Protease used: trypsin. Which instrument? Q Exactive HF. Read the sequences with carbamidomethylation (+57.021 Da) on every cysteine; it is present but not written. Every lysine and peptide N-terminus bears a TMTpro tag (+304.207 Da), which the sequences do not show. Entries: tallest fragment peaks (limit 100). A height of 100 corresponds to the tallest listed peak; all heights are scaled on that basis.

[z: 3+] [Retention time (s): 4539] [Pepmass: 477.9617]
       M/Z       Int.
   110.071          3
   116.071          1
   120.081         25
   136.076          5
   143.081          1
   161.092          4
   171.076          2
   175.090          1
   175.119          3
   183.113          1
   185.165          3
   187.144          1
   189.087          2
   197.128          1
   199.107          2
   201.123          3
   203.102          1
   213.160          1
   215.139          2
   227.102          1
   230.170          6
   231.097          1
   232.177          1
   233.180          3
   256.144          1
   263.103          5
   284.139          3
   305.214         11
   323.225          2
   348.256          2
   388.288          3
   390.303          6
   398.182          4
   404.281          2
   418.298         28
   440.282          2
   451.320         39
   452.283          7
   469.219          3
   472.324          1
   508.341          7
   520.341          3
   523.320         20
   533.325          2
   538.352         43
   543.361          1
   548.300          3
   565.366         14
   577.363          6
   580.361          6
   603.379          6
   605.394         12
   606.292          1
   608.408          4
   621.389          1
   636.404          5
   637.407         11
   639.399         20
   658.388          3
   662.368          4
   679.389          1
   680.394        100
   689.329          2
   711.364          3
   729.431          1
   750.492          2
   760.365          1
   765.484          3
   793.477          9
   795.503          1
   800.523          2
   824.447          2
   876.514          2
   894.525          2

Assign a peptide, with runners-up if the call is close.
IFDITSK, probability 99%

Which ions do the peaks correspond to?
451.320 [y1+ +K], 538.352 [y2+ +S], 639.399 [y3+ +T], 418.298 [b1+ +I], 565.366 [b2+ +F], 680.394 [b3+ +D], 793.477 [b4+ +I], 894.525 [b5+ +T], 520.341 [y2-H2O+], 621.389 [y3-H2O+], 876.514 [b5-H2O+], 390.303 [a1+], 765.484 [a4+], 161.092 [internal TS-CO], 171.076 [internal TS-H2O], 187.144 [internal IT-CO], 189.087 [internal TS], 197.128 [internal IT-H2O], 215.139 [internal IT], 263.103 [internal FD], 120.081 [immonium F], 305.214 [whole tag]

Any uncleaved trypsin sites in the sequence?
None were missed.